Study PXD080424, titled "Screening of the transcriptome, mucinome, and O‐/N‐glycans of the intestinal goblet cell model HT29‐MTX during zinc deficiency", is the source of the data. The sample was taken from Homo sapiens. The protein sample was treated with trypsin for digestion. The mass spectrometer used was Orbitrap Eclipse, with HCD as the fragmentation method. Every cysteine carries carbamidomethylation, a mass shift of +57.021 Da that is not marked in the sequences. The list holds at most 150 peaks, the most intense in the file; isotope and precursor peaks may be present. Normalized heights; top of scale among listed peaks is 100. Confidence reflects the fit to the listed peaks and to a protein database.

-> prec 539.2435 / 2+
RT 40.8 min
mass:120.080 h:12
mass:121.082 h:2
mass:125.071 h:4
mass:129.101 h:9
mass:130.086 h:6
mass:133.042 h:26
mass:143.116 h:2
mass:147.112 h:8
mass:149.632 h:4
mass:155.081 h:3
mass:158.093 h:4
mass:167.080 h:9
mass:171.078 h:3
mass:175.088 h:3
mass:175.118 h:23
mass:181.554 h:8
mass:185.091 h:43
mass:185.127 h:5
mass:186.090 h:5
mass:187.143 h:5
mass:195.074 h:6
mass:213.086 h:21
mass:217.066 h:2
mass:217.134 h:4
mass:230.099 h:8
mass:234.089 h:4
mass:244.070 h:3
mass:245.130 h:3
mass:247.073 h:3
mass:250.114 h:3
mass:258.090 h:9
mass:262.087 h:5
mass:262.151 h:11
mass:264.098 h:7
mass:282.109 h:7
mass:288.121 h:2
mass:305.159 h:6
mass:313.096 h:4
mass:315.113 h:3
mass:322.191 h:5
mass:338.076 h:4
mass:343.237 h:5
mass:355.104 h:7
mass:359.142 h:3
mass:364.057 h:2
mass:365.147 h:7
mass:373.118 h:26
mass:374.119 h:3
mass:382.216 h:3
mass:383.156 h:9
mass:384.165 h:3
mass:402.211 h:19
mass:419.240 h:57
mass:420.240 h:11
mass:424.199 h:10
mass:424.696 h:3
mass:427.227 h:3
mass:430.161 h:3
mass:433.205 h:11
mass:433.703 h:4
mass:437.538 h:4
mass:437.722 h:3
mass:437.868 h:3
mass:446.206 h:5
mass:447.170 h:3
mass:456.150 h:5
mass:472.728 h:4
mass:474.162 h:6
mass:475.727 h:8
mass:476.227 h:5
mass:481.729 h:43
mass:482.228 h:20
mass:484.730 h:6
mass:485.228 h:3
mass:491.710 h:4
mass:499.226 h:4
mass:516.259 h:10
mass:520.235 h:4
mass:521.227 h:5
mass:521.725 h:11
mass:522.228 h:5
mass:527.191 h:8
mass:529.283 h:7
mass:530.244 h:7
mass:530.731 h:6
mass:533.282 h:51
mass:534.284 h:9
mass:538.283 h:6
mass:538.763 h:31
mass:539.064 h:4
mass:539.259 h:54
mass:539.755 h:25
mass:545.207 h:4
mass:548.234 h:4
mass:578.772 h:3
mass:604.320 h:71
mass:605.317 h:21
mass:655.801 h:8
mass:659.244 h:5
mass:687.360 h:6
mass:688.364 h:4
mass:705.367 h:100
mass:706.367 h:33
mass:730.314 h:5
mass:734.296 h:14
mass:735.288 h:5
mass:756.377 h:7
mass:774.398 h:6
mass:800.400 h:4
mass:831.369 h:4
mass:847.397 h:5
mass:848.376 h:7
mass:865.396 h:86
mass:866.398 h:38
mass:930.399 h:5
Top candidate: DPCTANPFR
Assignment confidence: 0.99
Calculated mass: 1076.4709 Da
Mass error: +1.4 ppm
Matched intensity: 65%
Backbone bonds with an ion: 8 of 8
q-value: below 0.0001
Precursor neutral mass: 1076.472 Da
Order taken from the database: none
Interpreted peaks:
mz,ion
120.080,imm(F)
121.082,imm(F) 13C
133.042,imm(C(cam))
158.093,y1-NH3
175.118,y1
185.091,a2
195.074,b2-H2O
213.086,b2
217.134,int PF-CO
234.089,int CT-CO
245.130,int PF
258.090,int PC
262.087,int CT
305.159,y2-NH3
322.191,y2
355.104,b3-H2O
373.118,b3
374.119,b3 13C
402.211,y3-NH3
419.240,y3
420.240,y3 13C
424.199,y7-H2O(2+)
433.205,y7(2+)
433.703,y7(2+) 13C
456.150,b4-H2O
472.728,y8-H2O(2+)
474.162,b4
481.729,y8(2+)
482.228,y8(2+) 13C
516.259,y4-NH3
527.191,b5-H2O
530.244,parent-H2O(2+)
530.731,parent-NH3(2+)
533.282,y4
534.284,y4 13C
545.207,b5
604.320,y5
659.244,b6
687.360,y6-H2O
688.364,y6-H2O 13C
705.367,y6
706.367,y6 13C
847.397,y7-H2O
848.376,y7-NH3
865.396,y7
866.398,y7 13C